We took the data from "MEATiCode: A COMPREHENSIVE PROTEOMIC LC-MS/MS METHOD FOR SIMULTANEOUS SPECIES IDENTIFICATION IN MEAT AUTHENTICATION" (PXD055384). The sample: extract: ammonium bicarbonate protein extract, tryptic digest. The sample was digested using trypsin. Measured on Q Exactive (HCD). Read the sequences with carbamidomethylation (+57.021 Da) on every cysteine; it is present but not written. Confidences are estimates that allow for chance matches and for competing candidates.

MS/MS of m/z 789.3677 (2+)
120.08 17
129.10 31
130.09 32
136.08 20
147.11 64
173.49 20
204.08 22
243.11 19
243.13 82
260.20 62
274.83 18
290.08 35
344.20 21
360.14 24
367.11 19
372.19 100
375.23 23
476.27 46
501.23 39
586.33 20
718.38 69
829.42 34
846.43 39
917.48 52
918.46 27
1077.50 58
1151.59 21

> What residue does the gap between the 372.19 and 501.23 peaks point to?
The gap is 129.04, which matches glutamate (E), residue mass 129.04.

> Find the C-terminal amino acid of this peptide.
Lysine, i.e. K.

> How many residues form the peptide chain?
The peptide has 13 residues.

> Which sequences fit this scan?
(-17.03)-QFLECAQNQTDLK
Probability: 0.99

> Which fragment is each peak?
372.19,b3
243.13,LE internal
718.38,y6
147.11,y1
260.20,y2
1077.50,y9
917.48,y8
476.27,y4
501.23,b4
846.43,y7
290.08,EC internal
829.42,y7-NH3
130.09,y1-NH3
129.10,y1-H2O
360.14,CAQ internal
375.23,y3
344.20,a3
586.33,y5-H2O
243.11,QN internal
120.08,imm(F)

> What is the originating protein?
Coiled-coil-helix-coiled-coil-helix domain containing 2 (CHCHD2, A0A8V1AJS4, Gallus gallus), residues 117 to 129; number of other genes with the same peptide: 2.

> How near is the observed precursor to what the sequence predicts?
The computed m/z is 789.3669; the error is therefore +1.1 ppm.